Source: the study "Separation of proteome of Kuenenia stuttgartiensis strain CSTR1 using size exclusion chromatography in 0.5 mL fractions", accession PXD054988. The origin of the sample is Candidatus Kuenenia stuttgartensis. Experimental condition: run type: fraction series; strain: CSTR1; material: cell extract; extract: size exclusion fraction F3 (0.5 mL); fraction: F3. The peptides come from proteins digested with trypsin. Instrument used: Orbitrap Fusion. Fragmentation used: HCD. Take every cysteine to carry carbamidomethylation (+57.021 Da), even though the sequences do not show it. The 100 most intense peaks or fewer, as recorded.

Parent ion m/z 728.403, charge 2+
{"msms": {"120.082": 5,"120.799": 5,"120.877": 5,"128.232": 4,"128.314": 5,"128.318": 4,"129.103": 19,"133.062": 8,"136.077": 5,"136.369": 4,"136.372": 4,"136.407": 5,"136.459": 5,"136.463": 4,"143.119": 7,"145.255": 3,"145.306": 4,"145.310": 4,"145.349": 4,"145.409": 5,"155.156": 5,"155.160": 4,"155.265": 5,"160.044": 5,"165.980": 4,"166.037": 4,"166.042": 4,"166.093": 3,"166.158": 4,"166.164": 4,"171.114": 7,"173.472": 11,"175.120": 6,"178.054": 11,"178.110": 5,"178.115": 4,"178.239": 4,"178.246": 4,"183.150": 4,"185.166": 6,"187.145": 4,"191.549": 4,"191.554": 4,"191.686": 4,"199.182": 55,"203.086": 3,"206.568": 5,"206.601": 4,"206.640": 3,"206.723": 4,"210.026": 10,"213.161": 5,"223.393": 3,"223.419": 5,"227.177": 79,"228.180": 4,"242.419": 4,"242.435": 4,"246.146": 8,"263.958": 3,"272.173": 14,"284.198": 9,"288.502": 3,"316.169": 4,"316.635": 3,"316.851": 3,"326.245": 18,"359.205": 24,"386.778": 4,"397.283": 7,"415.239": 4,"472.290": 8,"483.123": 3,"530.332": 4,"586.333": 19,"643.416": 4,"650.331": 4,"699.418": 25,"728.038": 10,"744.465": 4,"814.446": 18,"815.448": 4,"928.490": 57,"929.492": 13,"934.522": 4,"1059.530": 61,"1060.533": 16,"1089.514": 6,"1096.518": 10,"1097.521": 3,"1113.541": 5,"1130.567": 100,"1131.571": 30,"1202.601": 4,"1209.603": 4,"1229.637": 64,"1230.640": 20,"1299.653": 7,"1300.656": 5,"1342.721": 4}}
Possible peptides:
#1 ILVAMNDLNLSPR - 99%
Modifications: none
Chemical formula: C63H110N18O19S
Intensity explained: 67%
What each peak is:
| m/z | ion |
|---|---|
| 143.119 | internal VA-CO |
| 171.114 | internal VA |
| 175.120 | y1 |
| 185.166 | internal LV-CO |
| 199.182 | a2 |
| 203.086 | internal AM |
| 213.161 | internal LV |
| 227.177 | b2 |
| 228.180 | b2 isotope |
| 272.173 | y2 |
| 284.198 | internal LVA |
| 326.245 | b3 |
| 359.205 | y3 |
| 397.283 | b4 |
| 415.239 | internal LVAM |
| 472.290 | y4 |
| 586.333 | y5 |
| 699.418 | y6 |
| 814.446 | y7 |
| 815.448 | y7 isotope |
| 928.490 | y8 |
| 929.492 | y8 isotope |
| 1059.530 | y9 |
| 1060.533 | y9 isotope |
| 1113.541 | y10-NH3 |
| 1130.567 | y10 |
| 1131.571 | y10 isotope |
| 1229.637 | y11 |
| 1230.640 | y11 isotope |
| 1342.721 | y12 |